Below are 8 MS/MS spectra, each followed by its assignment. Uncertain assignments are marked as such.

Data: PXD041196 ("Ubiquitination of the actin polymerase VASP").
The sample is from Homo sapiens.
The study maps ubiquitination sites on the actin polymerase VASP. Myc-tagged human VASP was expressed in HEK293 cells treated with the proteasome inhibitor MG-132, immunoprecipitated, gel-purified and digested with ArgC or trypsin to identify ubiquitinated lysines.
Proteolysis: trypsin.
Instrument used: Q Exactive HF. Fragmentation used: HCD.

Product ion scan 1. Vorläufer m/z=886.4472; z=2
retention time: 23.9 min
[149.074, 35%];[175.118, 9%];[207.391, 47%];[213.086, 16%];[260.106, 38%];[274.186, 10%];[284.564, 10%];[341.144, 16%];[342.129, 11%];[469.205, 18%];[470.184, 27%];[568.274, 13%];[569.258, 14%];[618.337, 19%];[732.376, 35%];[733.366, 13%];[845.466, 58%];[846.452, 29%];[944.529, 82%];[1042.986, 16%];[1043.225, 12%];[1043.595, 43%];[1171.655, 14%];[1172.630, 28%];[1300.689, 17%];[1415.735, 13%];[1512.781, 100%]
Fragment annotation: 175.118 -> y1 +R, 274.186 -> y2 +V, 618.337 -> y5 +C[Carbamidomethyl]AI, 732.376 -> y6 +N, 845.466 -> y7 +I, 944.529 -> y8 +V, 1043.595 -> y9 +V, 1171.655 -> y10 +Q, 1300.689 -> y11 +Q[Deamidated], 1415.735 -> y12 +D, 1512.781 -> y13 +P, 260.106 -> b2 +MQ, 213.086 -> int(PD), 341.144 -> int(QPD), 342.129 -> int(PDQ[Deamidated]), 470.184 -> int(QPDQ[Deamidated]), 569.258 -> int(PDQ[Deamidated]QV)
Top hit: MQPDQ[Deamidated]QVVINC[Carbamidomethyl]AIVR
Confidence: moderate, 80%
Next best: MQPDQQ[Deamidated]VVINC[Carbamidomethyl]AIVR, very low, 20%

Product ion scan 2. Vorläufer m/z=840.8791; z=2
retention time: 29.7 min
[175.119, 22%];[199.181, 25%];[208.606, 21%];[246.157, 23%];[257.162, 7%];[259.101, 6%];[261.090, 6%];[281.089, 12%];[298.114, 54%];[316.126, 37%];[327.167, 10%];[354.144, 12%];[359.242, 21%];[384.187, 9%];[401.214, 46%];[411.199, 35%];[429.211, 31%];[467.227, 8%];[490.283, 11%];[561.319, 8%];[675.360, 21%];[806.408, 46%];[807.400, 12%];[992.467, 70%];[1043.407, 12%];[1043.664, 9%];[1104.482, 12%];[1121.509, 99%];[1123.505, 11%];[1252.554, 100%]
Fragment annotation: 175.119 -> y1 +R, 246.157 -> y2 +A, 359.242 -> y3 +L, 490.283 -> y4 +M, 561.319 -> y5 +A, 675.360 -> y6 +N, 806.408 -> y7 +M, 992.467 -> y8 +E[Carbamidomethyl], 1121.509 -> y9 +E, 1252.554 -> y10 +M, 259.101 -> b4, 316.126 -> b5 +G, 429.211 -> b6 +L, 1104.482 -> y9-NH3, 298.114 -> b5-H2O, 411.199 -> b6-H2O, 401.214 -> a6, 261.090 -> int(ME)
Top hit: SGGGGLMEE[Carbamidomethyl]MNAMLAR
Confidence: moderate, 75%
Next best: other, very low, 25%

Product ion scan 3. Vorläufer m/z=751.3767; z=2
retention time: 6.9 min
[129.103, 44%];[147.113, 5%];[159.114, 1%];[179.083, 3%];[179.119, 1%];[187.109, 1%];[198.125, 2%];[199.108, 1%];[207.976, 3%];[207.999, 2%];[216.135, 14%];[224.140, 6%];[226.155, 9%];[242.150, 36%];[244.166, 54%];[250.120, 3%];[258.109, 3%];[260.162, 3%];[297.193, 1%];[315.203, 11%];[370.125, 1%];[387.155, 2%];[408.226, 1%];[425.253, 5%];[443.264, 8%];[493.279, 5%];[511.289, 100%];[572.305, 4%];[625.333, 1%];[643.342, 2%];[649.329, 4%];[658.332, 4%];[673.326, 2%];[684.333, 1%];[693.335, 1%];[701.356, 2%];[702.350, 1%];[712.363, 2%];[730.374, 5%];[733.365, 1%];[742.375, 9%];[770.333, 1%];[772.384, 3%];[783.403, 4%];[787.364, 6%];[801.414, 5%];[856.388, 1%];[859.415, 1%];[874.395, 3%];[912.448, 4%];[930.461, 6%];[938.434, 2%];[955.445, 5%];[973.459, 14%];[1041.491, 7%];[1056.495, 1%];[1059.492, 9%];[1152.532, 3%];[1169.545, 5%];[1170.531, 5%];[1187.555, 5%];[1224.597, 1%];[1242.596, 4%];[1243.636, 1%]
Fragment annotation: 147.113 -> y1 +K, 260.162 -> y2 +P[Oxidation], 643.342 -> y7, 730.374 -> y8 +S, 801.414 -> y9 +A, 930.461 -> y10 +E, 1059.492 -> y11 +E, 1187.555 -> y12 +Q, 658.332 -> y13^2+ +K, 187.109 -> b2 +VS, 315.203 -> b3 +K, 443.264 -> b4 +Q, 572.305 -> b5 +E, 701.356 -> b6 +E, 772.384 -> b7 +A, 859.415 -> b8 +S, 973.459 -> b10 +GG, 1242.596 -> b13 +PTA, 129.103 -> y1-H2O, 242.150 -> y2-H2O, 511.289 -> y5-H2O, 625.333 -> y7-H2O, 712.363 -> y8-H2O, 783.403 -> y9-H2O, 912.448 -> y10-H2O, 1041.491 -> y11-H2O, 1169.545 -> y12-H2O, 1170.531 -> y12-NH3, 649.329 -> y13-H2O^2+, 693.335 -> y14-NH3^2+, 297.193 -> b3-H2O, 425.253 -> b4-H2O, 955.445 -> b10-H2O, 1224.597 -> b13-H2O, 159.114 -> a2, 742.375 -> prec-H2O^2+, 198.125 -> int(SK-H2O), 199.108 -> int(PT), 216.135 -> int(SK), 258.109 -> int(QE), 387.155 -> int(QEE)
Top hit: VSKQEEASGGPTAP[Oxidation]K
Confidence: moderate, 65%
Next best: VSKQEEASGGP[Oxidation]TAPK, very low, 10%; other, very low, 25%

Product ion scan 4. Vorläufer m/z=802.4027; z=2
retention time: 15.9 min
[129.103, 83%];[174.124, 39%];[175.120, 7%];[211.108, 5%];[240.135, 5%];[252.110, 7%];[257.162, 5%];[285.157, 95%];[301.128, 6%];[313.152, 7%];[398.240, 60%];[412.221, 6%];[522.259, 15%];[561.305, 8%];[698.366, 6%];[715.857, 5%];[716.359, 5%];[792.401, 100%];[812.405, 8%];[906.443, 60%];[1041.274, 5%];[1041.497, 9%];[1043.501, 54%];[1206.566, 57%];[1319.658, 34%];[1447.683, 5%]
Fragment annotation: 175.120 -> y1 +R, 792.401 -> y7, 906.443 -> y8 +N, 1043.501 -> y9 +H, 522.259 -> y9^2+, 1206.566 -> y10 +Y, 1319.658 -> y11 +I, 285.157 -> b2 +[Carbamidomethyl]-VQ, 398.240 -> b3 +I, 561.305 -> b4 +Y, 698.366 -> b5 +H, 812.405 -> b6 +N, 129.103 -> a1, 257.162 -> a2, 252.110 -> int(HN), 301.128 -> int(YH), 313.152 -> int(NPT)
Top hit: [Carbamidomethyl]-VQIYHNPTANSFR
Confidence: moderate, 75%
Next best: other, very low, 25%

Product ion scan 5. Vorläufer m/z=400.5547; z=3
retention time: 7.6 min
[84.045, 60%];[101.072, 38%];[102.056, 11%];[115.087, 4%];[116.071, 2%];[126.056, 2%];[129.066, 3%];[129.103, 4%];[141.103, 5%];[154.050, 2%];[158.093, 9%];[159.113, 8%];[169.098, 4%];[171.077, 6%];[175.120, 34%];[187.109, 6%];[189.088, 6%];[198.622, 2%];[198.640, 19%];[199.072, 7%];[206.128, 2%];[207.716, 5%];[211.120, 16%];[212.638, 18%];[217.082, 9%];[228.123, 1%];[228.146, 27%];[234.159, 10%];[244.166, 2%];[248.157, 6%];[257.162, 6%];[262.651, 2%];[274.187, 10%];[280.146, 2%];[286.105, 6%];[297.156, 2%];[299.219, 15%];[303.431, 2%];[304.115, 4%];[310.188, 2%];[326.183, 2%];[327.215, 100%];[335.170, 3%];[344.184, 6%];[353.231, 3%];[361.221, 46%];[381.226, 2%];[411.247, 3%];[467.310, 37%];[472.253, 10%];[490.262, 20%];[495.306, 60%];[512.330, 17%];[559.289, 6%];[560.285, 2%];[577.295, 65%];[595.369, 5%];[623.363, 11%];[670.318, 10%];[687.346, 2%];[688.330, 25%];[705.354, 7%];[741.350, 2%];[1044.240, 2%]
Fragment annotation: 175.120 -> y1 +R, 274.187 -> y2 +V, 361.221 -> y3 +S, 490.262 -> y4 +E, 577.295 -> y5 +S, 705.354 -> y6 +Q, 228.146 -> b2 +AR, 327.215 -> b3 +V, 212.638 -> b4^2+ +P, 495.306 -> b5 +A, 248.157 -> b5^2+, 623.363 -> b6 +Q, 158.093 -> y1-NH3, 257.162 -> y2-NH3, 472.253 -> y4-H2O, 559.289 -> y5-H2O, 280.146 -> y5-H2O^2+, 687.346 -> y6-H2O, 688.330 -> y6-NH3, 211.120 -> b2-NH3, 310.188 -> b3-NH3, 299.219 -> a3, 467.310 -> a5, 595.369 -> a6, 141.103 -> int(PA-CO), 159.113 -> int(SV-CO), 169.098 -> int(PA), 187.109 -> int(SV), 189.088 -> int(SE-CO), 199.072 -> int(SE-H2O), 217.082 -> int(SE), 286.105 -> int(SES-H2O), 297.156 -> int(PAQ), 304.115 -> int(SES), 353.231 -> int(RVP), 84.045 -> imm(E-H2O), 101.072 -> imm(Q), 102.056 -> imm(E)
Top hit: ARVPAQSESVR
Confidence: very high, 99%

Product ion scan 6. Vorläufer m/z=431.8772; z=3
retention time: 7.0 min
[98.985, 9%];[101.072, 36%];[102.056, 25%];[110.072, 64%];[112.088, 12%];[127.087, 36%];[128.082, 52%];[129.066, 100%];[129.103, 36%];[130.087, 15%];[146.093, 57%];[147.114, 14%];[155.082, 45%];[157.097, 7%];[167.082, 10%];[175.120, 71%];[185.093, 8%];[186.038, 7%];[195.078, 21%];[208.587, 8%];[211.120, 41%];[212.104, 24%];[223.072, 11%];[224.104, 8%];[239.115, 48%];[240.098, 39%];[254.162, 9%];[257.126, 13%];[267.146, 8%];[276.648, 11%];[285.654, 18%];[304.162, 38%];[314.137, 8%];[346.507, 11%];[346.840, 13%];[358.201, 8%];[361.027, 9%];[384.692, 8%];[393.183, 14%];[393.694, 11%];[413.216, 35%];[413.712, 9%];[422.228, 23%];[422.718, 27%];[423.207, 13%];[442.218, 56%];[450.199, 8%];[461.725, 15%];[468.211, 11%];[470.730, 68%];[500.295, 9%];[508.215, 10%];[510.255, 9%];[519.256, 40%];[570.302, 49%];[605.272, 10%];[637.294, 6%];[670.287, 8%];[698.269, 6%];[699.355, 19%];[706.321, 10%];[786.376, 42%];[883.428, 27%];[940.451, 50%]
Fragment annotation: 175.120 -> y1 +R, 304.162 -> y2 +E, 570.302 -> y4 +H[Oxidation]I, 285.654 -> y4^2+, 786.376 -> y6 +SE, 393.694 -> y6^2+, 883.428 -> y7 +P, 442.218 -> y7^2+, 940.451 -> y8 +G, 470.730 -> y8^2+, 519.256 -> y9^2+ +P, 346.507 -> y9^3+, 257.126 -> b2 +QQ, 276.648 -> y4-H2O^2+, 461.725 -> y8-H2O^2+, 510.255 -> y9-H2O^2+, 239.115 -> b2-H2O, 240.098 -> b2-NH3, 706.321 -> b7-H2O, 101.072 -> a1, 127.087 -> int(PG-CO), 155.082 -> int(PG), 157.097 -> int(PS-CO), 167.082 -> int(PS-H2O), 185.093 -> int(PS), 267.146 -> int(H[Oxidation]I), 314.137 -> int(PSE), 468.211 -> int(PGPSE), 102.056 -> imm(E), 110.072 -> imm(H), 112.088 -> imm(R-NH3), 346.840 -> y9^3+ M+1
Top hit: QQPGPSEH[Oxidation]IER
Confidence: moderate, 75%
Next best: other, very low, 25%

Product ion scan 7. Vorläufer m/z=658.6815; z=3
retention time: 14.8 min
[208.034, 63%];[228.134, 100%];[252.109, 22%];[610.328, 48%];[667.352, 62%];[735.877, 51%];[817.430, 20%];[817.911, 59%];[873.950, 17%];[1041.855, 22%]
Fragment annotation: 610.328 -> y11^2+, 667.352 -> y12^2+ +N, 735.877 -> y13^2+ +H, 873.950 -> y15^2+ +IY, 228.134 -> b2 +VQ, 252.109 -> int(HN)
Top hit: VQIYHNP[Oxidation]TANSFRVVGR
Confidence: very low, 35%
Next best: other, moderate, 65%

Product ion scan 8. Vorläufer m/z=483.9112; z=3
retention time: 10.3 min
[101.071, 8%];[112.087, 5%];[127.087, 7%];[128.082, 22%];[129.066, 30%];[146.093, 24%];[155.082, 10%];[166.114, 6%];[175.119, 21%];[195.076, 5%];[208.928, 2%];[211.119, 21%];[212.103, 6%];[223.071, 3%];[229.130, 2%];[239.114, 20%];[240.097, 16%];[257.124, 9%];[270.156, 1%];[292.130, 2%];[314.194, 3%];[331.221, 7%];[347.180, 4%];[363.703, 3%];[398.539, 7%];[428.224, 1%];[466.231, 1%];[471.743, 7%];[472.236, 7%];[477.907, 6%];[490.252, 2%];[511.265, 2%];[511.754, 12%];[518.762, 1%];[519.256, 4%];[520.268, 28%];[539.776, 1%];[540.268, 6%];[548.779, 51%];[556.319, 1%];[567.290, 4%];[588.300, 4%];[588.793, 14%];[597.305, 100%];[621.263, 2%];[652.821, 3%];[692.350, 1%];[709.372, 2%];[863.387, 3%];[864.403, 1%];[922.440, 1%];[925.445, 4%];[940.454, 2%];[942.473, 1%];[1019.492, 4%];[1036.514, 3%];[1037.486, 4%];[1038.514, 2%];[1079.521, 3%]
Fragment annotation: 175.119 -> y1 +R, 331.221 -> y2 +R, 166.114 -> y2^2+, 363.703 -> y5^2+ +H[Oxidation]IE, 428.224 -> y6^2+ +E, 942.473 -> y7 +S, 471.743 -> y7^2+, 520.268 -> y8^2+ +P, 548.779 -> y9^2+ +G, 597.305 -> y10^2+ +P, 398.539 -> y10^3+, 257.124 -> b2 +QQ, 314.194 -> y2-NH3, 556.319 -> y4-NH3, 709.372 -> y5-NH3, 925.445 -> y7-NH3, 511.265 -> y8-H2O^2+, 511.754 -> y8-NH3^2+, 1079.521 -> y9-NH3, 539.776 -> y9-H2O^2+, 540.268 -> y9-NH3^2+, 588.300 -> y10-H2O^2+, 588.793 -> y10-NH3^2+, 652.821 -> y11-NH3^2+, 239.114 -> b2-H2O, 240.097 -> b2-NH3, 101.071 -> a1, 229.130 -> a2, 477.907 -> prec-H2O^3+, 127.087 -> int(PG-CO), 155.082 -> int(PG), 621.263 -> int(PGPSEH[Oxidation]), 112.087 -> imm(R-NH3)
Top hit: QQPGPSEH[Oxidation]IERR
Confidence: moderate, 75%
Next best: other, very low, 25%